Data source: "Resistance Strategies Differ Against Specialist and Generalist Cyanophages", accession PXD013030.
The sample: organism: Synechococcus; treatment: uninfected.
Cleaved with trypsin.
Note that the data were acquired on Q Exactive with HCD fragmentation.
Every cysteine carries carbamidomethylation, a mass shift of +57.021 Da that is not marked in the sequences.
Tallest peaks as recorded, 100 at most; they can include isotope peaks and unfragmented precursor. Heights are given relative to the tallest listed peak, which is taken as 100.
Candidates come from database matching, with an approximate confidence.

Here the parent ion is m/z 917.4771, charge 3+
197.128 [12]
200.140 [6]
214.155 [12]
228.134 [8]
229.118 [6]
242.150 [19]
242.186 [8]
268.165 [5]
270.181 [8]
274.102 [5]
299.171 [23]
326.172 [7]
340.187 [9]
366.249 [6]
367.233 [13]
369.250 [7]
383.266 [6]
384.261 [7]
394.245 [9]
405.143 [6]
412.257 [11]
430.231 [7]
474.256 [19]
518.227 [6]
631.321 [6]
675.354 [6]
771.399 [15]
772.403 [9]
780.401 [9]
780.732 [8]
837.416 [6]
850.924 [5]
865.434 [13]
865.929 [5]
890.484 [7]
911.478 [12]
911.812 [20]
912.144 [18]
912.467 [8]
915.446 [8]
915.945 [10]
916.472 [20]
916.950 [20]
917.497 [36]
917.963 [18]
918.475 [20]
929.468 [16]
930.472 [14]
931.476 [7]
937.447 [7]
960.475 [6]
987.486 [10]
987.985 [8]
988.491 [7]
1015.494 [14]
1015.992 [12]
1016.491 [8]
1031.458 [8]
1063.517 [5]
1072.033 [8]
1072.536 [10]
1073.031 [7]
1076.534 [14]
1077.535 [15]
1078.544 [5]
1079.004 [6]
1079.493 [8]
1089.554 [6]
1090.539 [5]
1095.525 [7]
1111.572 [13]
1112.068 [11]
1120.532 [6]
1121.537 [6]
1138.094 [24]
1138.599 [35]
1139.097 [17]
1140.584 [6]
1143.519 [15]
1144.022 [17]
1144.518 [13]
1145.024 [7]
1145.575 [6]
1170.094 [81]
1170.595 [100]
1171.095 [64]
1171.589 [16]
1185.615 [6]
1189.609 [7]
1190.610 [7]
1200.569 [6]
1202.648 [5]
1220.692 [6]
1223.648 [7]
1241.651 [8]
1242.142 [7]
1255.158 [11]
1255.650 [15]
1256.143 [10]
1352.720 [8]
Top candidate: QLGIPVLGVAENM(ox)SAFIPPDRPEQR
Est. probability: 90%
Calculated mass: 2749.4221 Da; Precursor mass error: -4.6 ppm; Matched intensity: 52%; Measured neutral mass: 2749.409 Da; Order not fixed by the main ion series: Q1-L2, P5-V6, G8-V9, A10-E11, N12-R21, P22-R25
Matched peaks:
- 837.416: y14++
- 937.447: y16++
- 1015.494: y18++
- 1072.033: y19++
- 1170.094: y21++
- 1255.158: y23++
- 242.150: b2
- 299.171: b3
- 412.257: b4
- 1111.572: b21++
- 1063.517: y19-NH3++
- 1138.094: y21-CH4SO++
- 394.245: b4-H2O
- 214.155: a2
- 384.261: a4
- 911.478: precursor-H2O+++
- 228.134: GVA internal
- 268.165: GIP internal
- 270.181: VLG internal
- 367.233: GIPV internal
- 369.250: VLGV internal
- 911.812: precursor-H2O+++ isotope
- 912.144: precursor-H2O+++ 2nd isotope
- 1015.992: y18++ isotope
- 1016.491: y18++ 2nd isotope
- 1072.536: y19++ isotope
- 1073.031: y19++ 2nd isotope
- 1112.068: b21++ isotope
- 1138.599: y21-CH4SO++ isotope
- 1139.097: y21-CH4SO++ 2nd isotope
- 1170.595: y21++ isotope
- 1171.095: y21++ 2nd isotope
- 1171.589: y21++ 3rd isotope
- 1255.650: y23++ isotope
- 1256.143: y23++ 2nd isotope